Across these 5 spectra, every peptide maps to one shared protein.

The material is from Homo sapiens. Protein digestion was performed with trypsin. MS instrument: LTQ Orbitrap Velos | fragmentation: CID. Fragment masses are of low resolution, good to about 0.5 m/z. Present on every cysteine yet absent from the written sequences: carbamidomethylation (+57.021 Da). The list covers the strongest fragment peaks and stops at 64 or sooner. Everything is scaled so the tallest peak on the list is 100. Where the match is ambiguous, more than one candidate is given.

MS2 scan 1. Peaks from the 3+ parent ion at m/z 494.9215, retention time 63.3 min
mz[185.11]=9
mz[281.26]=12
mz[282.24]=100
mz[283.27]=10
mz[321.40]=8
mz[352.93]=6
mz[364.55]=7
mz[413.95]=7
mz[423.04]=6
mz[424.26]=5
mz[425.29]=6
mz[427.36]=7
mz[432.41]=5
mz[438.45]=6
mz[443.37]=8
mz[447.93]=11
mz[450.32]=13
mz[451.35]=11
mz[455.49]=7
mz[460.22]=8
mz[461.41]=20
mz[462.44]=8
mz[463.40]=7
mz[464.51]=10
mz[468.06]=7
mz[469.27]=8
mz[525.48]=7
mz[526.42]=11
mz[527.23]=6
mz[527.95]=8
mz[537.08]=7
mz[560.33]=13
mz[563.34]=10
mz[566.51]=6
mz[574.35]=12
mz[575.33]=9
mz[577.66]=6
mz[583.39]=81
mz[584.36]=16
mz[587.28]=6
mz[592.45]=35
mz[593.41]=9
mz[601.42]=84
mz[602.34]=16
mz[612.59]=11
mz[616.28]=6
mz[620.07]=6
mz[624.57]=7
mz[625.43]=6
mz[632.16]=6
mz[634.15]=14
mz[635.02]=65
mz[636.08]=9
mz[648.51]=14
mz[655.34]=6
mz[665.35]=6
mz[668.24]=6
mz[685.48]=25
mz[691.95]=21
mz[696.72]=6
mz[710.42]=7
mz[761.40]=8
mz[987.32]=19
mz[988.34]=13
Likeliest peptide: LTTLHVYEEDPR[+10.0083]
Estimated probability: 99%
Fragment ions: 282.24: y2, 601.42: b10^2, 635.02: y10^2, 592.45: b10-18^2, 685.48: y11^2, 450.32: y7-18^2, 526.42: y4, 185.11: y1, 527.95: y8^2, 655.34: y5, 665.35: b6, 566.51: b5

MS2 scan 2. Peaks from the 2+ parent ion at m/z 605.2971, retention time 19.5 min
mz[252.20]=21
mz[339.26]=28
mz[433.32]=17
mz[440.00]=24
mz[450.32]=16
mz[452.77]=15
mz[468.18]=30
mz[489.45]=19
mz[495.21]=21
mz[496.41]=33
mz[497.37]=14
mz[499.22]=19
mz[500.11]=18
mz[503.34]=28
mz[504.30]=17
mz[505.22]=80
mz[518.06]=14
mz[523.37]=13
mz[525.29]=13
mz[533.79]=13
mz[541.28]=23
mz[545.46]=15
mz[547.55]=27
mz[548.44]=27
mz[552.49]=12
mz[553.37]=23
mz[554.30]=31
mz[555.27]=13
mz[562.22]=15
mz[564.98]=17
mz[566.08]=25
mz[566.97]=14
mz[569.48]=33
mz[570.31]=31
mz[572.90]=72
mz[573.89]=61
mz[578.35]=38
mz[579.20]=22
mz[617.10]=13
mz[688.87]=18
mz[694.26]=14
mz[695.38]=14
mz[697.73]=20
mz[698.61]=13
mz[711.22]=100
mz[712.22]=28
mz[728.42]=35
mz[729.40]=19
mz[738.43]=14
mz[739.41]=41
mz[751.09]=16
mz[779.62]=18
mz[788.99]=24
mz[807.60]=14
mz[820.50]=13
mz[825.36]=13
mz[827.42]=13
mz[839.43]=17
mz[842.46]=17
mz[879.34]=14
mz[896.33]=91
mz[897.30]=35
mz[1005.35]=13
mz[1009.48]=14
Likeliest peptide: EALGQNEESPK[+8.0142]
Estimated probability: 99%
Fragment ions: 711.22: y6, 896.33: y8, 505.22: y9^2, 897.30: y8 isotope, 468.18: y4, 339.26: y3, 712.22: y6 isotope, 252.20: y2, 499.22: b5, 839.43: y7, 694.26: y6-17, 1009.48: y9, 879.34: y8-17

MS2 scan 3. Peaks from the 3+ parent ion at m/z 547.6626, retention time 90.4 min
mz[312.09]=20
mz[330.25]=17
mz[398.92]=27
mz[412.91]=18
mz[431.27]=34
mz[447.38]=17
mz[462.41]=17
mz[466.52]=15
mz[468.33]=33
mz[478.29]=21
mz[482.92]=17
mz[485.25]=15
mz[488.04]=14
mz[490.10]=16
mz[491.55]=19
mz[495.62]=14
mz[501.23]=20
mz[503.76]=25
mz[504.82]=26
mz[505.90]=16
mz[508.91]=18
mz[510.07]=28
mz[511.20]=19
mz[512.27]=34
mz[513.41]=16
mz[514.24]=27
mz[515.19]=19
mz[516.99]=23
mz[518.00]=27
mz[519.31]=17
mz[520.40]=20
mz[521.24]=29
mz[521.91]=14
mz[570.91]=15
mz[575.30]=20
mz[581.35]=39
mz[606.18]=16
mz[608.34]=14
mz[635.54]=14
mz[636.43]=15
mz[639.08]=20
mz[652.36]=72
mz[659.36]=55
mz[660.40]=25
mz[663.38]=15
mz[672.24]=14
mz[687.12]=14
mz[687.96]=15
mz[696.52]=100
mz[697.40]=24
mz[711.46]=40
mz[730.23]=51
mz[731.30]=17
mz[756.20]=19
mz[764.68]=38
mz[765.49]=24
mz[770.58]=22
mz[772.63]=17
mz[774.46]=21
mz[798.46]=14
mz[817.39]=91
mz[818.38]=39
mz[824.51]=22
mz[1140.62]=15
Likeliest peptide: LK[+8.0142]DK[+8.0142]PLLSALDFEK[+8.0142]
Estimated probability: 99%
Fragment ions: 696.52: y12^2, 817.39: y7, 659.36: y5, 730.23: y6, 711.46: b6, 581.35: b5-17, 818.38: y7 isotope, 764.68: y13^2, 431.27: y3, 660.40: y5 isotope, 824.51: b7, 501.23: b4, 639.08: y11^2, 412.91: b7^2, 731.30: y6 isotope, 330.25: y5^2, 482.92: b9-18^2, 606.18: b11^2, 570.91: y10^2, 1140.62: y10

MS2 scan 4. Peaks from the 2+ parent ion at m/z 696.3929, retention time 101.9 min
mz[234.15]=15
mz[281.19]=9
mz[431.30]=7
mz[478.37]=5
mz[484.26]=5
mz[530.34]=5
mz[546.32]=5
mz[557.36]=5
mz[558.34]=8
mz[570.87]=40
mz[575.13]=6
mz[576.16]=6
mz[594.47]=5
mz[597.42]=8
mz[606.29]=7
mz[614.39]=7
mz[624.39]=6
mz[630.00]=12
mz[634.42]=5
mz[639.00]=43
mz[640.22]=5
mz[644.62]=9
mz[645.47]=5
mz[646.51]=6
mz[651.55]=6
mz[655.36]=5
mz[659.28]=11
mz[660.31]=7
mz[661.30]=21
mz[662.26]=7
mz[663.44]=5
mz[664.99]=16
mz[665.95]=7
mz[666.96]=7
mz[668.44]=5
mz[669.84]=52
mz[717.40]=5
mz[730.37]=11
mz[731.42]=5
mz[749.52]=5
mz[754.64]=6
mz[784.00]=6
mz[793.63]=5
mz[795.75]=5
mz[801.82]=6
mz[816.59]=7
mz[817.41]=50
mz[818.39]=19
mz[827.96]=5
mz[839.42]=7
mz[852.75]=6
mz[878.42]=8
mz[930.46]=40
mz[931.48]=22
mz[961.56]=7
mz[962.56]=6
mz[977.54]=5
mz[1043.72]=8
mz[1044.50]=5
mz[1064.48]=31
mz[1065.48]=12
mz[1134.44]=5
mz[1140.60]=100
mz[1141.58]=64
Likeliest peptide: DK[+8.0142]PLLSALDFEK[+8.0142]
Estimated probability: 99%
Fragment ions: 1140.60: y10, 1141.58: y10 isotope, 817.41: y7, 639.00: y11^2, 930.46: y8, 570.87: y10^2, 931.48: y8 isotope, 818.39: y7 isotope, 234.15: b2-18, 630.00: y11-18^2, 730.37: y6, 659.28: y5, 1043.72: y9, 558.34: b5-17, 431.30: y3, 961.56: b9, 557.36: b5-18, 731.42: y6 isotope, 546.32: y4

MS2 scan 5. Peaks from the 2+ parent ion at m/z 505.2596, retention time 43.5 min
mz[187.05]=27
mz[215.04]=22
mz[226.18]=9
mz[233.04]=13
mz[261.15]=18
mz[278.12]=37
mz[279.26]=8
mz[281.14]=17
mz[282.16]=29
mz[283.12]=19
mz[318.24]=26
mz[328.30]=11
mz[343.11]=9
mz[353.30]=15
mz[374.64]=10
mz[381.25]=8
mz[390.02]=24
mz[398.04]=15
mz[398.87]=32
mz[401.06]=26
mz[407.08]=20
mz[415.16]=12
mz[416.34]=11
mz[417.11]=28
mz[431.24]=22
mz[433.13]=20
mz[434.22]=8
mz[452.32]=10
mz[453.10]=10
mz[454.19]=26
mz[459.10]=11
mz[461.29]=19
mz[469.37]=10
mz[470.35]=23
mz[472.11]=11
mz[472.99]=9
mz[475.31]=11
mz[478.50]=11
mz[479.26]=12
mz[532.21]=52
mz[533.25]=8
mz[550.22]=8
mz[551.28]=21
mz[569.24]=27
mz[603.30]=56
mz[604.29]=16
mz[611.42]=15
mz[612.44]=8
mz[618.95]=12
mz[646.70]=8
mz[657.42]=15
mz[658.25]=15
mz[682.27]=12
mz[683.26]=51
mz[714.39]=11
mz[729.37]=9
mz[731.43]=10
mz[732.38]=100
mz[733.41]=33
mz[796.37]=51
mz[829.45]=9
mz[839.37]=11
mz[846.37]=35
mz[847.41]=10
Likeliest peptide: YNEATLYK[+8.0142]
Estimated probability: 99%
Fragment ions: 732.38: y6, 603.30: y5, 532.21: y4, 278.12: b2, 846.37: y7, 733.41: y6 isotope, 318.24: y2, 390.02: b3-17, 431.24: y3, 407.08: b3, 604.29: y5 isotope, 714.39: y6-18, 847.41: y7 isotope, 533.25: y4 isotope

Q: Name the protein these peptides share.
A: tRNA endonuclease ANKZF1 (ANKZF1, Q9H8Y5).

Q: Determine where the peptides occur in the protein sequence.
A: LKDKPLLSALDFEK (104-117), DKPLLSALDFEK (106-117), YNEATLYK (266-273), LTTLHVYEEDPR (343-354), EALGQNEESPK (390-400).

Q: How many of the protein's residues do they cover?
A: 45 of 726 residues covered (6%).